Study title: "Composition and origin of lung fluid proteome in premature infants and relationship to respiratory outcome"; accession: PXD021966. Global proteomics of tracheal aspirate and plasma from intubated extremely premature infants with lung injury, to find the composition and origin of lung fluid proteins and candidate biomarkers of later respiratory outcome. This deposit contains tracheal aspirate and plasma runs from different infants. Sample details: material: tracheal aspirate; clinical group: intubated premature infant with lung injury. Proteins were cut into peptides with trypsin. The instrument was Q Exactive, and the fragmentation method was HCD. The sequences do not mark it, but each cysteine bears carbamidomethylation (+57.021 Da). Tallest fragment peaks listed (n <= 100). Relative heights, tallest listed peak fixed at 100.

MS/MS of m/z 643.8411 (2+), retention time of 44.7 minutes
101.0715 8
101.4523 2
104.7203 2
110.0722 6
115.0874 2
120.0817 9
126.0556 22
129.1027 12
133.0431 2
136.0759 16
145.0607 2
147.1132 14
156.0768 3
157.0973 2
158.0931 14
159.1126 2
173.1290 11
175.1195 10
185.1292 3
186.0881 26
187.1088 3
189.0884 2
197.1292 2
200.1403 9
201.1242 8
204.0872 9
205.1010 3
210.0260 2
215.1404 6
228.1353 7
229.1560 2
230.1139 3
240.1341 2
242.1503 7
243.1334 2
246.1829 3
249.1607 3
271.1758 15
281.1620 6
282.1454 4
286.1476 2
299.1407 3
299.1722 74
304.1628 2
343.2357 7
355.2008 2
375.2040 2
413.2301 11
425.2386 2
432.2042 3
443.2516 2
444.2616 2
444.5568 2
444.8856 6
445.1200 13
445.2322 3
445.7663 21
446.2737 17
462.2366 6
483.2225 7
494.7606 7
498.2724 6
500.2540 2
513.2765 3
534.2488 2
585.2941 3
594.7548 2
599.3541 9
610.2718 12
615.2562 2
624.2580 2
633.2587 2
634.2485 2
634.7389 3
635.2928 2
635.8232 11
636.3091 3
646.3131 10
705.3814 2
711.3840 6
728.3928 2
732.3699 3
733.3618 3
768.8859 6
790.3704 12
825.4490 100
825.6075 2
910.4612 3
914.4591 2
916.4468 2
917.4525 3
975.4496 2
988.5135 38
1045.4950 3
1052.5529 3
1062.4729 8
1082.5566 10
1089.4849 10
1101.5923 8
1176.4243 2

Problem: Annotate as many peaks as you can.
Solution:
825.45	y8
299.17	b3
988.51	y9
186.09	b2
136.08	Imm-Y
271.18	a3
158.09	a2
147.11	y1
129.10	y1-H2O
413.23	y8++
599.35	y6
101.07	Imm-Q
1101.59	y10
343.24	y3
494.76	y9++
483.22	internal PEGQA
462.24	b4
281.16	b3-H2O
282.15	b3-NH3
185.13	internal AL
246.18	y2
728.39	y7
197.13	internal PV
229.16	y2-NH3

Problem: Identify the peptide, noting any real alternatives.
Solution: {"NALYPEGQAPVK": 0.99}

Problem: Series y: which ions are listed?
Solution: y1, y2, y3, y6, y7, y8, y9 and y10.